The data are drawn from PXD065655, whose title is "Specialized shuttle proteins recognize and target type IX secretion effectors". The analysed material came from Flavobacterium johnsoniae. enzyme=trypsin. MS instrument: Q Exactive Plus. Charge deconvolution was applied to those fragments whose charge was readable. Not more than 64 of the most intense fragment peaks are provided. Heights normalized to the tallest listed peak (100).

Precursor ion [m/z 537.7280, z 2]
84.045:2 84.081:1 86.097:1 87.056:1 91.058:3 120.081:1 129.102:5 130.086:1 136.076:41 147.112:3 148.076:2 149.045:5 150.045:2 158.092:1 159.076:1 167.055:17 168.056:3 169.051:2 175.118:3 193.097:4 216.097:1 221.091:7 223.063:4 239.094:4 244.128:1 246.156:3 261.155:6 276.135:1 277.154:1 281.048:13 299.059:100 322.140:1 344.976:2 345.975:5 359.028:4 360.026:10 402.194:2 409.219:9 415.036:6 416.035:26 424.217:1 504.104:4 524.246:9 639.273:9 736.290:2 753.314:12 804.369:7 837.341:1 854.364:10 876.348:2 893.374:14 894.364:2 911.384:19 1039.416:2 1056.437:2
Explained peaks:
y1 +R 175.118
y2 +A 246.156
y3 +Y 409.219
y4 +D 524.246
y5 +D 639.273
y6 +N 753.314
y7 +T 854.364
y8 +G 911.384
b2 +YG 221.091
b3 +T 322.140
y1-NH3 158.092
y6-NH3 736.290
y7-NH3 837.341
y8-H2O 893.374
y8-NH3 894.364
a2 193.097
imm. N 87.056
imm. Y 136.076
Ranked matches:
- YGTNDDYAR: very high
Mods: none
Chemical formula: C45H63N13O18
Mass error: +0.0 ppm
Share of listed intensity explained: 37%
Bond coverage: 8 of 8
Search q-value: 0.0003